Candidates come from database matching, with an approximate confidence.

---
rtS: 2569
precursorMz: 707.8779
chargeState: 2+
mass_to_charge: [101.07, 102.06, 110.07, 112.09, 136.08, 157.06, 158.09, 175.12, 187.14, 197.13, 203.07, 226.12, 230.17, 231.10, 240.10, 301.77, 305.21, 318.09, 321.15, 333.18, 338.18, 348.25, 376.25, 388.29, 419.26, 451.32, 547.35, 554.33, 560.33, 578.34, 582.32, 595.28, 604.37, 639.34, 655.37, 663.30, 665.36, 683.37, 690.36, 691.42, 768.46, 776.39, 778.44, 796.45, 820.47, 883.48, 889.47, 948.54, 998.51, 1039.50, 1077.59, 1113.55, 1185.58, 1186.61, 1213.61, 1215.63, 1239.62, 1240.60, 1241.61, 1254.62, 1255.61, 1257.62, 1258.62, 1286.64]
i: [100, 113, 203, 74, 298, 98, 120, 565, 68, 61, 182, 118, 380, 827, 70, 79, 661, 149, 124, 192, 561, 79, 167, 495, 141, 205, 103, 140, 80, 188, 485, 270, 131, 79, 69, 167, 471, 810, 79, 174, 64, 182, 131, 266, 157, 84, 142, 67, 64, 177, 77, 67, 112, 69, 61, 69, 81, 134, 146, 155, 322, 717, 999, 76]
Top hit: (tmtpro)-ATTLEQEYR, very high, 99%
Chemical formula: C55[13C]7H100N14[15N]2O21
Error: -0.8 ppm
Intensity explained: 29%
Cleavages seen: 7 of 8
Protein's organism: Arabidopsis thaliana
Neutral mass: 1413.741 Da
Order not shown by the fragments: none
Labelled peaks: 175.12 = y1, 338.18 = y2, 595.28 = y4, 1039.50 = y8, 376.25 = b1, 578.34 = b3, 691.42 = b4, 820.47 = b5, 948.54 = b6, 158.09 = y1-17, 321.15 = y2-17, 560.33 = b3-18, 348.25 = a1, 101.07 = imm. Q, 102.06 = imm. E, 112.09 = imm. R-17, 136.08 = imm. Y, 305.21 = cleaved tag

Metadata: Sample source (organism): Arabidopsis thaliana. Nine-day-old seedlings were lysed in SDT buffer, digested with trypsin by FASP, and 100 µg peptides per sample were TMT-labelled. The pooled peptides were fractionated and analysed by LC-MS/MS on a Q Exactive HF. The protease here was trypsin. How were the spectra acquired? On Q Exactive HF, using HCD.